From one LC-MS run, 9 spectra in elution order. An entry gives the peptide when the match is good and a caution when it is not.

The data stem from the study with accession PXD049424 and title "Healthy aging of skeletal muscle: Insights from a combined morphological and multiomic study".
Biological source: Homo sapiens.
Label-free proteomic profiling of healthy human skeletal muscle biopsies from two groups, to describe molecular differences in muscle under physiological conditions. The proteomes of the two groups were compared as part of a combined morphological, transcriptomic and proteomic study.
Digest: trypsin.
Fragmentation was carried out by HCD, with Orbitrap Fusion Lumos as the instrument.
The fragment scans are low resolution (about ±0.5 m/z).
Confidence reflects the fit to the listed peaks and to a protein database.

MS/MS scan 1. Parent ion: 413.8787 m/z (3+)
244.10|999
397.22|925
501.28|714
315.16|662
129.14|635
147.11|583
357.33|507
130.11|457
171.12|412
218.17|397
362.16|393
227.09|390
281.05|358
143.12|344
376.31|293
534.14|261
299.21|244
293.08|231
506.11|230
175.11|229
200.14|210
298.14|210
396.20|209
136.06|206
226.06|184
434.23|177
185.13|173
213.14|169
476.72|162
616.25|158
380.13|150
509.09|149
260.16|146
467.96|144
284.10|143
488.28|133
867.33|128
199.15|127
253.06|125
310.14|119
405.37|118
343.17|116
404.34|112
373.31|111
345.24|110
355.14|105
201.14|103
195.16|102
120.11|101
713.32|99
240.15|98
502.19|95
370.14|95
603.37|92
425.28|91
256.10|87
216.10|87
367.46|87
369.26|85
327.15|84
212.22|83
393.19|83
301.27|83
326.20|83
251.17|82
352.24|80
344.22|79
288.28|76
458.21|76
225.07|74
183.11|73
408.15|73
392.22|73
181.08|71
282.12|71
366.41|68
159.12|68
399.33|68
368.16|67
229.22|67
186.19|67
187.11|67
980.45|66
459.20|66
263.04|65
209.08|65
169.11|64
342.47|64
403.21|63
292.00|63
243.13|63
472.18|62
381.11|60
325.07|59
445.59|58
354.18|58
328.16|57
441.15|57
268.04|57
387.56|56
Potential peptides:
- [Formyl]-DHVEKDDIIK | likely
Precursor neutral mass: 1238.614 Da
Annotation: {"y1": 147.11, "y2": 260.16, "y3": 373.31, "y3++": 187.11, "y4": 488.28, "y5": 603.37, "b2": 281.05, "b3": 380.13, "b4": 509.09, "b7": 867.33, "b7++": 434.23, "b8": 980.45, "y1-H2O": 129.14, "y2-NH3": 243.13, "b2-H2O": 263.04, "b3-H2O": 362.16, "b7-H2O++": 425.28, "a2": 253.06, "a3": 352.24}

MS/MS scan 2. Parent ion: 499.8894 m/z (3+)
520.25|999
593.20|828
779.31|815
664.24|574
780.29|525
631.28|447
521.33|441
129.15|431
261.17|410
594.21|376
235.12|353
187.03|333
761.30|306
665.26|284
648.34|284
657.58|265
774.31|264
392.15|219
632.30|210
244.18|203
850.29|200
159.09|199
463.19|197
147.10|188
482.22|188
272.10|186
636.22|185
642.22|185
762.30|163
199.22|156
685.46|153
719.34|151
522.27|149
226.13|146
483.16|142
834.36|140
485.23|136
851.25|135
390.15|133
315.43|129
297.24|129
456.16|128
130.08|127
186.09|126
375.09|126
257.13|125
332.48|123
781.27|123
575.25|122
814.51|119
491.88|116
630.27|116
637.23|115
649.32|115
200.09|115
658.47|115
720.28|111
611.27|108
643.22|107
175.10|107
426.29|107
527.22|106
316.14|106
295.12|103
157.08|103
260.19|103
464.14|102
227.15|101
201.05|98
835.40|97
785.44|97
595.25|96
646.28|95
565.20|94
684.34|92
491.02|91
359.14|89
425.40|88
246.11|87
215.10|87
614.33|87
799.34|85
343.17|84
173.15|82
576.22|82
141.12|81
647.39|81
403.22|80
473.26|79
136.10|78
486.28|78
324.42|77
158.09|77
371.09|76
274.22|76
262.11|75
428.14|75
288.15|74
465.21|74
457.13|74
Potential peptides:
- HPGD[Dehydrated]FGADAQGAMNK | very likely
Chemical formula: C63H92N20O21S; Mass error: -0.2 ppm; Cleavages seen: 10 of 14; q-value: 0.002; From protein: Myoglobin (MB, P02144); Residues: 120-134; Precursor neutral mass: 1496.646 Da; Residues whose order the peaks leave open: H1-P2, G3-G6
Annotation: {"y1": 147.10, "y2": 261.17, "y3": 392.15, "y4": 463.19, "y5": 520.25, "y6": 648.34, "y7": 719.34, "y8": 834.36, "b2": 235.12, "b6": 593.20, "b6++": 297.24, "b7": 664.24, "b8": 779.31, "b8++": 390.15, "b9": 850.29, "y1-H2O": 129.15, "y6-H2O": 630.27, "y6-NH3": 631.28, "b3-H2O": 274.22, "b4-H2O": 371.09, "b6-H2O": 575.25, "b8-H2O": 761.30, "y5 13C": 521.33, "b6 13C": 594.21, "y6 13C": 649.32, "b7 13C": 665.26, "b8-H2O 13C": 762.30, "b8 13C": 780.29, "y8 13C": 835.40, "b9 13C": 851.25}

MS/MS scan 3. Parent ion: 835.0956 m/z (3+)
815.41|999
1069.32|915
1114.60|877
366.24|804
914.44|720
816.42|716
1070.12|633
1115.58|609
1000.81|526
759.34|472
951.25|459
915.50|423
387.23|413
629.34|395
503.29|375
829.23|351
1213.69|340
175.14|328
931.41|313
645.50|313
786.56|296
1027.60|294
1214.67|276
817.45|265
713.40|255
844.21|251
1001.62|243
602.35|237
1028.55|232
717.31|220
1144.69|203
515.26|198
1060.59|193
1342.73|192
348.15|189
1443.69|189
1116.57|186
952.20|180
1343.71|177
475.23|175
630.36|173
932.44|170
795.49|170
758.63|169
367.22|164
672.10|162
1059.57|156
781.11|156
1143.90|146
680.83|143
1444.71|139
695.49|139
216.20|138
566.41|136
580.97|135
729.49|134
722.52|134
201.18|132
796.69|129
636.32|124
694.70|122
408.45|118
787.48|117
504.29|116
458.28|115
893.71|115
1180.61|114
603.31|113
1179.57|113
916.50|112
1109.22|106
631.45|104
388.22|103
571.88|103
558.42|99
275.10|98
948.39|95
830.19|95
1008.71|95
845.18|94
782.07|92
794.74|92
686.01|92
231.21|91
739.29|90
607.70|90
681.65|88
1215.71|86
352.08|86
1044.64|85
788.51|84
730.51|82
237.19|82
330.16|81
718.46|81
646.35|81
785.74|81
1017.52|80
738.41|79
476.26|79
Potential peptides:
- DLHHVDVDKTEVSLVWNKPDR via the M+1 peak | very likely
Chemical formula: C110H172N32O35; Cleavages seen: 17 of 20; From protein: Titin (TTN, Q8WZ42); Residues: 18342-18362; Precursor neutral mass: 2502.265 Da (M+1 peak); Residues whose order the peaks leave open: D1-H3, P19-D20
Annotation: {"y1": 175.14, "y3": 387.23, "y4": 515.26, "y5": 629.34, "y6": 815.41, "y7": 914.44, "y8": 1027.60, "y9": 1114.60, "y10": 1213.69, "y10++": 607.70, "y11": 1342.73, "y11++": 672.10, "y12": 1443.69, "y12++": 722.52, "y14++": 844.21, "y15++": 893.71, "y16++": 951.25, "y17++": 1000.81, "y18++": 1069.32, "b3": 366.24, "b4": 503.29, "b5": 602.35, "b6": 717.31, "b8": 931.41, "b9": 1059.57, "b10++": 580.97, "b11++": 645.50, "b13++": 738.41, "b3-H2O": 348.15, "b10-H2O++": 571.88, "b11-H2O++": 636.32, "b12-H2O++": 686.01, "b13-H2O++": 729.49, "a2": 201.18, "a4": 475.23, "y18+++ or y12-H2O++": 713.40, "b3 13C": 367.22, "y3 13C": 388.22, "b4 13C": 504.29, "b5 13C": 603.31, "y5 13C": 630.36, "b6 13C": 718.46, "y7 13C": 915.50, "b8 13C": 932.44, "y8 13C": 1028.55, "y9 13C": 1115.58, "y10 13C": 1214.67, "y11 13C": 1343.71, "y12 13C": 1444.71}

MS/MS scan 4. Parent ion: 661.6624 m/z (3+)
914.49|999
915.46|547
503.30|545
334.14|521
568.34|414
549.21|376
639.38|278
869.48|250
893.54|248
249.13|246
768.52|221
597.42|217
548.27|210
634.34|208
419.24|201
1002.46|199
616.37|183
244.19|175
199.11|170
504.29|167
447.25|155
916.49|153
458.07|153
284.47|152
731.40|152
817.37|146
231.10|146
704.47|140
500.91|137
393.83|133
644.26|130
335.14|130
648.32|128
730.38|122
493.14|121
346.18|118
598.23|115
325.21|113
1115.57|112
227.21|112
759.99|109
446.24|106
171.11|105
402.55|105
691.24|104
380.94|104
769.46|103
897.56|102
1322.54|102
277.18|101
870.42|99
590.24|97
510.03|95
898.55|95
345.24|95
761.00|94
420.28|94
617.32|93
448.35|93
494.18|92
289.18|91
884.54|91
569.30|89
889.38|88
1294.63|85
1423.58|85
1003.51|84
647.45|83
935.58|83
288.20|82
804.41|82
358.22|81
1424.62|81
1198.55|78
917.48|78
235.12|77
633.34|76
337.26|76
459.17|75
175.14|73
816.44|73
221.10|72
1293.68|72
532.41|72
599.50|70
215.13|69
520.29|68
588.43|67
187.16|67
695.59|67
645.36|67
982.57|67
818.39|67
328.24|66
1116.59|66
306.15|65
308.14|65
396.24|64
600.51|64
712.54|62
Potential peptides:
- LGYILTC[Glutathione]PSNLGTGLR | very likely
Chemical formula: C84H139N23O28S2; Mass error: +2.6 ppm; Cleavages seen: 15 of 15; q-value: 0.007; Precursor neutral mass: 1981.965 Da; Residues whose order the peaks leave open: none
Annotation: {"y1": 175.14, "y2": 288.20, "y3": 345.24, "y4": 446.24, "y5": 503.30, "y6": 616.37, "y7": 730.38, "y8": 817.37, "y9": 914.49, "y9++": 458.07, "y10": 1322.54, "y11": 1423.58, "y15++": 935.58, "b2": 171.11, "b3": 334.14, "b4": 447.25, "y3-NH3": 328.24, "y13-H2O++": 816.44, "a3": 306.15, "a4": 419.24, "a5": 532.41, "y5 13C": 504.29, "y6 13C": 617.32, "y8 13C": 818.39, "y9 13C": 915.46, "y11 13C": 1424.62}

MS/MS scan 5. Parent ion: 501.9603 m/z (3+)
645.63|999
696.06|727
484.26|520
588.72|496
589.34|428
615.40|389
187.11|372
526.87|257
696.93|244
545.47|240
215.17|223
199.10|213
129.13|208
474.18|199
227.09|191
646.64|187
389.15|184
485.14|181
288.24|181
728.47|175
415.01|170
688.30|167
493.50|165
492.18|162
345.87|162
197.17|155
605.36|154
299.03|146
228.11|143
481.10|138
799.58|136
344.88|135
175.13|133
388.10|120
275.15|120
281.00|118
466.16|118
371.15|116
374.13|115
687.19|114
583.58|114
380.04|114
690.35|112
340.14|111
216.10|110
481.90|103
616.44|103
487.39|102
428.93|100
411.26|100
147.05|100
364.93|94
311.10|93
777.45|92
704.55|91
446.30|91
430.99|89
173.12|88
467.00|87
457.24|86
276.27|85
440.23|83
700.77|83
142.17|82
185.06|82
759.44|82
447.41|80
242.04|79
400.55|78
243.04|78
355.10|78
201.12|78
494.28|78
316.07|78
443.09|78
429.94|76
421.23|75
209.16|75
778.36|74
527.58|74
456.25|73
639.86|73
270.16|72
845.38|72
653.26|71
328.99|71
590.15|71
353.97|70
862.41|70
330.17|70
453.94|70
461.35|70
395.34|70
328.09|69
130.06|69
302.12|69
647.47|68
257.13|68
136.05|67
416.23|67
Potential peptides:
- LTMLDIASNR[Deamidated]IKK | likely
- LTMLDIASN[Deamidated]RIKK | long shot
From protein: Protein phosphatase 1 regulatory subunit 7 (PPP1R7, Q15435); Residues: 276-288; Precursor neutral mass: 1502.859 Da
Annotation for the leading candidate: {"y1": 147.05, "y2": 275.15, "y4": 545.47, "y11++": 645.63, "y12++": 696.06, "b2": 215.17, "b7++": 380.04, "b8": 845.38, "b11++": 615.40, "b2-H2O": 197.17, "a2": 187.11}

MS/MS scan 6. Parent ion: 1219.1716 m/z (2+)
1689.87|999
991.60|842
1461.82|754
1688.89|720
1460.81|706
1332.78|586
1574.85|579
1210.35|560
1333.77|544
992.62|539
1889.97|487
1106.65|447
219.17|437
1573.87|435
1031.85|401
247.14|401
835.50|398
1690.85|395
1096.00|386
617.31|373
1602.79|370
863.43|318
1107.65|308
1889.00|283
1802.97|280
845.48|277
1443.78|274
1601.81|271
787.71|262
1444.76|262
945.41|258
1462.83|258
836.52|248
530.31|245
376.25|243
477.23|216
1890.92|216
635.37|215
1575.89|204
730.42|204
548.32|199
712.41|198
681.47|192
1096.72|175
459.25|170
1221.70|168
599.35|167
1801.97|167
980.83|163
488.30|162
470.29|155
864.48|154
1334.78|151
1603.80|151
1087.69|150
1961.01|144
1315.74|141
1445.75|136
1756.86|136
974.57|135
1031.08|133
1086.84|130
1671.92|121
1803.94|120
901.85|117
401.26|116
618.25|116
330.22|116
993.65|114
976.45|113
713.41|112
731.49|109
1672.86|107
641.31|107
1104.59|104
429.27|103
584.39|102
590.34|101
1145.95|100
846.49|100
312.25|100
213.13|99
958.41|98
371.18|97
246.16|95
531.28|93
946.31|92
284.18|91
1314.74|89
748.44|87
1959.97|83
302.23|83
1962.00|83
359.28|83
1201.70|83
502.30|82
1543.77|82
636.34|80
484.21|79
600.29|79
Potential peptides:
- FVETASIDIQ[Deamidated]IIDRPGPPQIVK | likely
Precursor neutral mass: 2436.329 Da
Annotation: {"y2": 246.16, "y3": 359.28, "y5": 584.39, "y6": 681.47, "y8": 835.50, "y9": 991.60, "y10": 1106.65, "y12": 1332.78, "y13": 1461.82, "y14": 1574.85, "y15": 1689.87, "y16": 1802.97, "y17": 1889.97, "y18": 1961.01, "y19++": 1031.85, "y20++": 1096.00, "b2": 247.14, "b3": 376.25, "b4": 477.23, "b5": 548.32, "b6": 635.37, "b7": 748.44, "b8": 863.43, "b9": 976.45, "b14": 1602.79, "b16": 1756.86, "y4-NH3": 470.29, "y9-NH3": 974.57, "y11-H2O": 1201.70, "y12-NH3": 1315.74, "y13-H2O": 1443.78, "b4-H2O": 459.25, "b5-H2O": 530.31, "b6-H2O": 617.31, "b7-H2O": 730.42, "b9-H2O": 958.41, "a2": 219.17, "b8-H2O or y15++": 845.48, "y12-H2O or b12-NH3": 1314.74, "y15-H2O or a15": 1671.92, "p-H2O++": 1210.35, "b5-H2O 13C": 531.28, "b6-H2O 13C": 618.25, "b6 13C": 636.34, "b7-H2O 13C": 731.49, "y8 13C": 836.52, "b8 13C": 864.48, "y9 13C": 992.62, "y10 13C": 1107.65, "y12 13C": 1333.77, "y13 13C": 1462.83, "y14 13C": 1575.89, "b14 13C": 1603.80, "y15 13C": 1690.85, "y16 13C": 1803.94, "y17 13C": 1890.92, "y18 13C": 1962.00}

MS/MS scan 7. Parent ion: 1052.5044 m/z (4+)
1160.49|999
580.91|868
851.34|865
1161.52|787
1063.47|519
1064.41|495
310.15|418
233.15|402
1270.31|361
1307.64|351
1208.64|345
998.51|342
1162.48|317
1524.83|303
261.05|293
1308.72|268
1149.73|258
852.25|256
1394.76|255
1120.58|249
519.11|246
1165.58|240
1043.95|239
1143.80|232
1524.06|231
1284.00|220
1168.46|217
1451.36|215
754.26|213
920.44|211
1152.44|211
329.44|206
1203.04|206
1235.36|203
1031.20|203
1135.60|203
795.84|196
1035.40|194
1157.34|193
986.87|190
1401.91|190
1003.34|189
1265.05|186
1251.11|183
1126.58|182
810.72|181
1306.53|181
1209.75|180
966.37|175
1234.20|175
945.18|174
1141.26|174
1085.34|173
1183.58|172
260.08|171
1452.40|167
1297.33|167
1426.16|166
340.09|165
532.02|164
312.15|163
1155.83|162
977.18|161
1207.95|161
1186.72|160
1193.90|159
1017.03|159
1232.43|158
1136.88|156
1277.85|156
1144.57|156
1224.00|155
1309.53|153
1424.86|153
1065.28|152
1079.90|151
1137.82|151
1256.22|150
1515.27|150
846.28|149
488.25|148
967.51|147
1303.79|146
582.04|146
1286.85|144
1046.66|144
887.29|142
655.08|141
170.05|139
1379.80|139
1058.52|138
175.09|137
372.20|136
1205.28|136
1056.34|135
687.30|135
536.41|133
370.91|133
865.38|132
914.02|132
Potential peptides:
- FLEELLTTQCDRFSQEEIKNM[Oxidation]WAAFPPDVGGNVDYK | very likely
Chemical formula: C188H280N46O60S2; Mass error: +4.1 ppm; Cleavages seen: 11 of 35; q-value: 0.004; From protein: Myosin regulatory light chain 11 (MYL11, Q96A32); Residues: 119-154; Precursor neutral mass: 4205.988 Da; Residues whose order the peaks leave open: F1-L2, L5-F13, S14-E17, I18-M21, W22-A24, V29-D34, Y35-K36
Annotation: {"y2": 310.15, "y8": 851.34, "y9": 966.37, "y10": 1063.47, "y11": 1160.49, "y11++": 580.91, "y12": 1307.64, "y23++": 1306.53, "b2": 261.05, "b4": 519.11, "b17++": 1035.40, "b21++": 1286.85, "b25++": 1524.06, "b9-NH3": 1058.52, "a2": 233.15, "y24++ or b22++": 1379.80, "y26++ or b25-H2O++": 1515.27, "y8 13C": 852.25, "y11 13C": 1161.52, "y12 13C": 1308.72}

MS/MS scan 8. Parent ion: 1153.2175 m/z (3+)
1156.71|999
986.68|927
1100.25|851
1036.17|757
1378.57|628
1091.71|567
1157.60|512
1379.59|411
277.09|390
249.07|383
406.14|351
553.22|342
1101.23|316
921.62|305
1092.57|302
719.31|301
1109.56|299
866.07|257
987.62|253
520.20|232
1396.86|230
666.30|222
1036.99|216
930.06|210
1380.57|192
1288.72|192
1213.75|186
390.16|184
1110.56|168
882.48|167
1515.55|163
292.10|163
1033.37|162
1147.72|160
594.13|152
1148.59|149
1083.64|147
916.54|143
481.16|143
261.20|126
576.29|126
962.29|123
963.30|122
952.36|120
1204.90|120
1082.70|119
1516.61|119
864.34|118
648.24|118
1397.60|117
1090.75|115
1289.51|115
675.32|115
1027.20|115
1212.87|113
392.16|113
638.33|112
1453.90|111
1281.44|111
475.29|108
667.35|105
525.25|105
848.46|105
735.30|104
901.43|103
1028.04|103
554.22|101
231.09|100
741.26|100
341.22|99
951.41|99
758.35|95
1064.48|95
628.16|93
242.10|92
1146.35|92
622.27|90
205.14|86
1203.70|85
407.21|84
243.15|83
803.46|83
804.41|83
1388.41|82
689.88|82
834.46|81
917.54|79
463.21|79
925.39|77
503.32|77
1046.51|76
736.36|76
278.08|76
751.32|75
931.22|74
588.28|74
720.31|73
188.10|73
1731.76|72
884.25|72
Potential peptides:
- YLEFISEC[Trioxidation]IIQVLQSKHPGDFGADAQGAMNK | very likely
Chemical formula: C151H233N39O50S2; Mass error: -0.7 ppm; Cleavages seen: 24 of 30; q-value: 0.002; From protein: Myoglobin (MB, P02144); Residues: 104-134; Precursor neutral mass: 3456.631 Da; Residues whose order the peaks leave open: Y1-L2, S6-E7, S15-K16, G19-D20, G22-A23, N30-K31
Annotation: {"y2": 261.20, "y3": 392.16, "y4": 463.21, "y5": 520.20, "y6": 648.24, "y7": 719.31, "y8": 834.46, "y10": 962.29, "y11": 1109.56, "y13": 1281.44, "y14": 1378.57, "y14++": 689.88, "y15": 1515.55, "y15++": 758.35, "y17++": 866.07, "y18++": 930.06, "y19++": 986.68, "y20++": 1036.17, "y21++": 1100.25, "y22++": 1156.71, "y24++": 1288.72, "b2": 277.09, "b3": 406.14, "b4": 553.22, "b5": 666.30, "b7": 882.48, "b8": 1033.37, "b9": 1146.35, "y5-NH3": 503.32, "b6-H2O": 735.30, "a2": 249.07, "a4": 525.25, "a5": 638.33, "b7-H2O or b14++": 864.34, "y26++ or b25-H2O++": 1396.86, "b3 13C": 407.21, "b4 13C": 554.22, "b5 13C": 667.35, "y7 13C": 720.31, "y11 13C": 1110.56, "y14 13C": 1379.59, "y15 13C": 1516.61}

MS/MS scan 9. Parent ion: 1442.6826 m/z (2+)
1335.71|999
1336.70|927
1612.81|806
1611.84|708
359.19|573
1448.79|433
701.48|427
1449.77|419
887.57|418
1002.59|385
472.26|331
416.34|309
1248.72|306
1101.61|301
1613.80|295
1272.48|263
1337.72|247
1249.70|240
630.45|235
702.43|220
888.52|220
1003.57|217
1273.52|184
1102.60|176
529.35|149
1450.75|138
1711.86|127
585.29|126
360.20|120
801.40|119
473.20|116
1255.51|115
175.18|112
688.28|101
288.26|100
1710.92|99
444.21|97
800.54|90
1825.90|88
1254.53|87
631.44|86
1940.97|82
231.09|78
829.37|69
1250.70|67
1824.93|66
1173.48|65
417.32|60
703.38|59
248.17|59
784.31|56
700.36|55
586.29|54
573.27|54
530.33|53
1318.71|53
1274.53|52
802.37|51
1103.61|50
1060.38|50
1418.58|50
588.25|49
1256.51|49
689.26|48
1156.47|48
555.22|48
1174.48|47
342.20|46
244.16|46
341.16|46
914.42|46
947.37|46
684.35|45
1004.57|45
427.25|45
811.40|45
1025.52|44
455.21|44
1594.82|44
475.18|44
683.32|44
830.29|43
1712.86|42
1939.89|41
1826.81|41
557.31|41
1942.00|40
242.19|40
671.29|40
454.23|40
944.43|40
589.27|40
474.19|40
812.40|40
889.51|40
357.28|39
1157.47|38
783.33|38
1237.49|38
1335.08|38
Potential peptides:
- DDQILDEDDN[Deamidated]VYISFVDSVATLQIR | likely
Precursor neutral mass: 2883.351 Da
Annotation: {"y1": 175.18, "y2": 288.26, "y3": 416.34, "y4": 529.35, "y5": 630.45, "y6": 701.48, "y7": 800.54, "y8": 887.57, "y9": 1002.59, "y10": 1101.61, "y11": 1248.72, "y12": 1335.71, "y13": 1448.79, "y14": 1611.84, "y15": 1710.92, "y16": 1825.90, "y17": 1940.97, "b2": 231.09, "b3": 359.19, "b4": 472.26, "b5": 585.29, "b6": 700.36, "b7": 829.37, "b8": 944.43, "b10": 1174.48, "b11": 1273.52, "y6-NH3": 684.35, "y14-NH3": 1594.82, "b3-H2O": 341.16, "b3-NH3": 342.20, "b4-H2O": 454.23, "b4-NH3": 455.21, "b6-NH3": 683.32, "b7-H2O": 811.40, "b10-H2O": 1156.47, "b11-H2O": 1255.51, "b12-H2O": 1418.58, "a4": 444.21, "a5": 557.31, "a7": 801.40, "b3 13C": 360.20, "y3 13C": 417.32, "b4 13C": 473.20, "y4 13C": 530.33, "b5 13C": 586.29, "y5 13C": 631.44, "y6 13C": 702.43, "b7 13C": 830.29, "y8 13C": 888.52, "y9 13C": 1003.57, "y10 13C": 1102.60, "y11 13C": 1249.70, "b11 13C": 1274.53, "y12 13C": 1336.70, "y13 13C": 1449.77, "y14 13C": 1612.81, "y15 13C": 1711.86, "y16 13C": 1826.81, "y17 13C": 1942.00}